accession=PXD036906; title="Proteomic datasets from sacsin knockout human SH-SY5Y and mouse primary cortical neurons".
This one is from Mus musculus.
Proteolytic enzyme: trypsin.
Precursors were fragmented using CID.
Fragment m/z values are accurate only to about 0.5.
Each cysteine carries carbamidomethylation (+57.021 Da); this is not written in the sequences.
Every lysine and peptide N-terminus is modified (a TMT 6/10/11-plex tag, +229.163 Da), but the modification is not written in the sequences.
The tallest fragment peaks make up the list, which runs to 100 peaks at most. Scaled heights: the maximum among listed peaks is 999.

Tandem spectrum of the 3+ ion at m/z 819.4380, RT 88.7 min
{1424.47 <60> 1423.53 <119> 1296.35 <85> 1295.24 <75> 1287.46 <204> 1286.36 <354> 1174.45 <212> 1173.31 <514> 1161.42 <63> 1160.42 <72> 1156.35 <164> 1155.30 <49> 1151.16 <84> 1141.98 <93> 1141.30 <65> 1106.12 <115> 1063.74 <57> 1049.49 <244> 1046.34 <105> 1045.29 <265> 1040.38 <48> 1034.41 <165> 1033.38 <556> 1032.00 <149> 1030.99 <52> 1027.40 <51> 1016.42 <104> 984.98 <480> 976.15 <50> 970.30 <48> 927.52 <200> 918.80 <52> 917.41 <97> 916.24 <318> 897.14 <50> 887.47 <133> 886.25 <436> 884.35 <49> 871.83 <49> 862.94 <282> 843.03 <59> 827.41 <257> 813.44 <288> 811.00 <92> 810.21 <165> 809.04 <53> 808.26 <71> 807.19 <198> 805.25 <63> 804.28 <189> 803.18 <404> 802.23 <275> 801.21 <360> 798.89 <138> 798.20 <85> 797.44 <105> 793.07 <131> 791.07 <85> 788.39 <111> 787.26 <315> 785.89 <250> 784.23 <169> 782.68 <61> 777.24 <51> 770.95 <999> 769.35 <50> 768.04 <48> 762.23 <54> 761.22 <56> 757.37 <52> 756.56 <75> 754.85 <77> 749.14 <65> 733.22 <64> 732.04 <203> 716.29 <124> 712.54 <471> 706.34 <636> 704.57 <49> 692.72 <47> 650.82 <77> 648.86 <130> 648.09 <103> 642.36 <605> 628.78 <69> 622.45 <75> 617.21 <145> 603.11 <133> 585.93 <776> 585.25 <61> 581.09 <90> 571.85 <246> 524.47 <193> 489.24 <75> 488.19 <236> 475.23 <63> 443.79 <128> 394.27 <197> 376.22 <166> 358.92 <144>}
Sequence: TSAQVAVFHLQEIAEDELAR [almost certain]
Modified residues: only the fixed ones
Chemical formula: C105[13C]4H175N28[15N]O35
Theoretical neutral mass: 2455.2910 Da
Mass error: +0.5 ppm
Species: Mus musculus
Measured neutral mass: 2455.292 Da
Order not shown by the fragments: T1-Q4
Ion assignments:
358.92 y3
488.19 y4
489.24 y4 M+1
581.09 y15^3+
585.93 b9^2+
603.11 y5
617.21 b4
642.36 b10^2+
706.34 b11^2+
712.54 y12^2+
716.29 b5
732.04 y6
733.22 y6 M+1
770.95 b12^2+
785.89 y13^2+
787.26 b6
788.39 b6 M+1
803.18 y7
804.28 y7 M+1
813.44 parent-H2O^3+
827.41 b13^2+
862.94 b14^2+
886.25 b7
916.24 y8
917.41 y8 M+1
927.52 b15^2+
984.98 b16^2+
1016.42 b8-NH3
1027.40 y9-H2O
1033.38 b8
1034.41 b8 M+1
1040.38 b17-H2O^2+
1045.29 y9
1046.34 y9 M+1
1049.49 b17^2+
1106.12 b18^2+
1141.98 b19^2+
1156.35 y10-NH3
1173.31 y10
1174.45 y10 M+1
1286.36 y11
1287.46 y11 M+1
1423.53 y12
1424.47 y12 M+1